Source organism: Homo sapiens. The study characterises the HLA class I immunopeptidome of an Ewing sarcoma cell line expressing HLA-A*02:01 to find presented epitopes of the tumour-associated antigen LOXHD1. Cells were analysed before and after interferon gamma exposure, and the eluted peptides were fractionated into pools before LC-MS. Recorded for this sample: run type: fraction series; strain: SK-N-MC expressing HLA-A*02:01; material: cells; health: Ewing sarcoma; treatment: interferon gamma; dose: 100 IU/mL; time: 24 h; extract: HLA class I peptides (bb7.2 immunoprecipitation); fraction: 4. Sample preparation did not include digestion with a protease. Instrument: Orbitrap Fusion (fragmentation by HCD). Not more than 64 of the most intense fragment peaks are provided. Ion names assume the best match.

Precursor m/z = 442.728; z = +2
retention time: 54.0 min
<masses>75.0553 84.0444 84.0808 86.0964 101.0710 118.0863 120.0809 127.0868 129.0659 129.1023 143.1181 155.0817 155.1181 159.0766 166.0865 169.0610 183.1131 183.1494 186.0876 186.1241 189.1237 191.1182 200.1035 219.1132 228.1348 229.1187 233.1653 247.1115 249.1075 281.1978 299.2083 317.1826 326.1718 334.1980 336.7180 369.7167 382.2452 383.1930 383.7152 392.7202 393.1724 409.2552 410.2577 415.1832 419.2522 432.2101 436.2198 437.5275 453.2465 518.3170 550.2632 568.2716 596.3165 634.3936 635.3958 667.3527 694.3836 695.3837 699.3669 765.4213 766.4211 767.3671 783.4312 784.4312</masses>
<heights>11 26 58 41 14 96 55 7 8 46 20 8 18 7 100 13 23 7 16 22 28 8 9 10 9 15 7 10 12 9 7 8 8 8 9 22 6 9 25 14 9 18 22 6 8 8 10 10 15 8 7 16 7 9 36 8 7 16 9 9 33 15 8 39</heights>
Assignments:
y1+ +V	118.0863
y3+ +AQ	317.1826
y4+ +D	432.2101
y7+ +GPL	699.3669
b2+ +GQ	186.0876
b5+ +GPL	453.2465
b6+ +D	568.2716
b8+ +AQ	767.3671
y2-H2O+	228.1348
y2-NH3+	229.1187
y4-NH3+	415.1832
b2-NH3+	169.0610
b5-NH3+	436.2198
b6-H2O+	550.2632
int(PLD)	326.1718
int(GPLD)	383.1930
Q-NH3 immonium	84.0444
L/I immonium	86.0964
Q immonium	101.0710
Call: GQGPLDAQV - confident, 99%
Formula: C37H61N11O14
Calculated mass: 883.4399 Da
Cleavages seen: 4 of 8
Source protein: Dual E2 ubiquitin-conjugating enzyme/E3 ubiquitin-protein ligase BIRC6 (BIRC6, Q9NR09)
Position in protein: 2829-2837
Protein's organism: Homo sapiens
Neutral mass: 883.441 Da
Residues the ladder does not order: G1-Q2, G3-L5, A7-Q8